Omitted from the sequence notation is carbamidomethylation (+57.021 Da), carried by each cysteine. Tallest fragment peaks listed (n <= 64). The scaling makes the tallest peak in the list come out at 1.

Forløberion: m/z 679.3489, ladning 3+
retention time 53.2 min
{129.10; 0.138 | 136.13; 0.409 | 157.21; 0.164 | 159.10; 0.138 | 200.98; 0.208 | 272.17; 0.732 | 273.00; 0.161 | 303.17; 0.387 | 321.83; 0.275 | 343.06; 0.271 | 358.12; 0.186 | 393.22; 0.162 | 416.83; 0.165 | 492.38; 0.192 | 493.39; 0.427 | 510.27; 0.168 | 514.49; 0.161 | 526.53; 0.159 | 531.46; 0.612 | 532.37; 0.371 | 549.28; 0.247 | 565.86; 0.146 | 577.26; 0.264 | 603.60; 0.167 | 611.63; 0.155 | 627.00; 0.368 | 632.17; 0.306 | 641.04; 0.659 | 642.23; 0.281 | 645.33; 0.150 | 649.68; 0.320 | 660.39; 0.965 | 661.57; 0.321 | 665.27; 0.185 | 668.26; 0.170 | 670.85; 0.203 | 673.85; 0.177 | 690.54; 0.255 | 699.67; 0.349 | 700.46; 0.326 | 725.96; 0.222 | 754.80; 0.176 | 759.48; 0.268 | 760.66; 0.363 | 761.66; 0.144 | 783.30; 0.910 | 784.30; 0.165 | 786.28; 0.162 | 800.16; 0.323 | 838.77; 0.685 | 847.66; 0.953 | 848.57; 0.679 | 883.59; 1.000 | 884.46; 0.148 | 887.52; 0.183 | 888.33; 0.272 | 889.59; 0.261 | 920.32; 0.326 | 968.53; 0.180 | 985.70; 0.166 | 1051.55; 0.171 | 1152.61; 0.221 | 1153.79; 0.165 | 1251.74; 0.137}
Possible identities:
  (carb)-DLAEGQKVTYEVEIDRK | 80%
Precursor neutral mass: 2035.025 Da
Assigned peaks:
ion	m/z
y2	303.17
y4	531.46
y5	660.39
y6	759.48
y7	888.33
y8	1051.55
y8^2	526.53
y9	1152.61
y9^2	577.26
y10	1251.74
y11^2	690.54
y12^2	754.80
y13^2	783.30
y14^2	847.66
b1	159.10
b2	272.17
b3	343.06
b7^2	393.22
b9	985.70
b9^2	493.39
y1-18	129.10
imm Y	136.13
y5 isotope	661.57
y9 isotope	1153.79

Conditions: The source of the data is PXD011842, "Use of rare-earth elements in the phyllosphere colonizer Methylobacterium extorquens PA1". Sample organism: Methylorubrum extorquens PA1. Protease: trypsin. How were the spectra acquired? On Orbitrap Fusion, using HCD. Fragment masses are of low resolution, good to about 0.5 m/z.